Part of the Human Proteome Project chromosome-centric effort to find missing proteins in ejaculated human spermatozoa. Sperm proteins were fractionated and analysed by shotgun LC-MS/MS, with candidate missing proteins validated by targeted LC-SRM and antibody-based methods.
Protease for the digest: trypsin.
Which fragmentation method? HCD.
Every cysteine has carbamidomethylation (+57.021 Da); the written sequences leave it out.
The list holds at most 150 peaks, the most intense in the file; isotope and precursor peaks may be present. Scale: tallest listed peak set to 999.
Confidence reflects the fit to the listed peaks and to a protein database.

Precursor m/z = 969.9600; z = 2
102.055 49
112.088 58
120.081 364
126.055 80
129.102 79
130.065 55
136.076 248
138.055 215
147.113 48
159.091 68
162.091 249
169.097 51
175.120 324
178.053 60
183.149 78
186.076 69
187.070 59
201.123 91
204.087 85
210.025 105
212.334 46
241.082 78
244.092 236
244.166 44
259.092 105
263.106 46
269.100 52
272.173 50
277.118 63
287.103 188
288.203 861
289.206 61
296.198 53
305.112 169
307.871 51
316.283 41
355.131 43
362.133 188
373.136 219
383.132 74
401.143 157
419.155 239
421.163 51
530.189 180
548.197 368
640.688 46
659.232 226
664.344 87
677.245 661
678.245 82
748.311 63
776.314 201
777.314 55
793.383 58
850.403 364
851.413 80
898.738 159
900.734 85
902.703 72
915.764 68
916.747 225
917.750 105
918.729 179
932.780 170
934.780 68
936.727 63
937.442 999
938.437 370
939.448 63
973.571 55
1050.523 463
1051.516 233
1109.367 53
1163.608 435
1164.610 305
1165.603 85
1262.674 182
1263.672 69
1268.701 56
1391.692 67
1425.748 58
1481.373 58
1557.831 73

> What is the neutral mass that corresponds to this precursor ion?
1937.905 Da, the result of (m/z minus 1.00728) times 2.

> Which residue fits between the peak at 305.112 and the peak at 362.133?
The spacing comes out at 57.021. That corresponds to glycine (G), residue mass 57.021.

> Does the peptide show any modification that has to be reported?
Yes, as follows: acetylation on the N-terminus.

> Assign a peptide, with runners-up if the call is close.
[Acetyl]-FDGGEEVLISGEFNDLR
Estimated probability: 99%
Lower-ranked matches: none

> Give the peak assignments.
  175.120 y1
  288.203 y2
  664.344 y5
  793.383 y6
  850.403 y7
  937.442 y8
  1050.523 y9
  1163.608 y10
  1262.674 y11
  1391.692 y12
  305.112 b2
  362.133 b3
  419.155 b4
  548.197 b5
  677.245 b6
  776.314 b7
  287.103 b2-H2O
  401.143 b4-H2O
  530.189 b5-H2O
  659.232 b6-H2O
  162.091 a1
  277.118 a2
  748.311 a7
  187.070 internal-GE
  201.123 internal-IS
  241.082 internal-EE-H2O
  244.092 internal-GGE
  259.092 internal-EE
  373.136 internal-GGEE
  102.055 imm. E
  112.088 imm. R-NH3
  120.081 imm. F
  289.206 y2 M+1
  678.245 b6 M+1
  777.314 b7 M+1
  851.413 y7 M+1
  938.437 y8 M+1
  939.448 y8 M+2
  1164.610 y10 M+1
  1165.603 y10 M+2
  1263.672 y11 M+1

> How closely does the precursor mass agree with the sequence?
The theoretical value, m/z 969.9576, yields a relative error of +2.5 ppm.

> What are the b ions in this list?
b2, b3, b4, b5, b6 and b7.

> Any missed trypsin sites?
No site was missed.

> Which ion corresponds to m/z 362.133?
The ion b3 accounts for m/z 362.133: the first 3 residues (FDG), charge 1+.